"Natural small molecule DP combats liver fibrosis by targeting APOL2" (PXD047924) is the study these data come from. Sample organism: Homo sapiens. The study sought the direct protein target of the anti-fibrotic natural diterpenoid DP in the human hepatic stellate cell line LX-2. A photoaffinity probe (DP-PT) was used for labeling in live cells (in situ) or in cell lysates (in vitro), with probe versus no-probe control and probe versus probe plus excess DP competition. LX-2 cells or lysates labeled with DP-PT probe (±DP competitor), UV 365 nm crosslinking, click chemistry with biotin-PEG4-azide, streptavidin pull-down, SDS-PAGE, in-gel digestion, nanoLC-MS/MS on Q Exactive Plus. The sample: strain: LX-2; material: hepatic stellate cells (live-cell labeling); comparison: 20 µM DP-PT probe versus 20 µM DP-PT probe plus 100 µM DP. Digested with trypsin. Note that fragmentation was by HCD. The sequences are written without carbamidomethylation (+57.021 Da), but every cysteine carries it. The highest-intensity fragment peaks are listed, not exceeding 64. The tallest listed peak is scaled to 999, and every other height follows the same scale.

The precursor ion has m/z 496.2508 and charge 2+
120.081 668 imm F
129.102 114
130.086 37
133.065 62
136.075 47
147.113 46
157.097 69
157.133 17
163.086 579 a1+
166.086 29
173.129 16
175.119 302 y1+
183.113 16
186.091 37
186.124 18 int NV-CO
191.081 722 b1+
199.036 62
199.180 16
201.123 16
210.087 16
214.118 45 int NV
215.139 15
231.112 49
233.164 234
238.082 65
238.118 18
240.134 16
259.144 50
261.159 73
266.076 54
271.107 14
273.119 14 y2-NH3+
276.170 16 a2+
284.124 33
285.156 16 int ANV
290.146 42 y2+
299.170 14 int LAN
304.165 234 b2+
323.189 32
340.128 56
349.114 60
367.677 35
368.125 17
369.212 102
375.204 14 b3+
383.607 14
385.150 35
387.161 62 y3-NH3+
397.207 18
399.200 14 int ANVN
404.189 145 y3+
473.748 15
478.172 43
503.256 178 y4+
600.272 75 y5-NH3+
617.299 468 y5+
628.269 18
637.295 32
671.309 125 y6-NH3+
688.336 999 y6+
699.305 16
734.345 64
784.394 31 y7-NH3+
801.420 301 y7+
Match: (carb)-FLANVNDR
Estimated probability: 0.90
PTMs: carbamylation on the N-terminus
Molecular formula: C42H66N14O14
Calculated monoisotopic mass: 990.4883 Da
Share of listed intensity explained: 74%
Backbone bonds with an ion: 7 of 7
Precursor neutral mass: 990.487 Da
Stretches of unproven order: none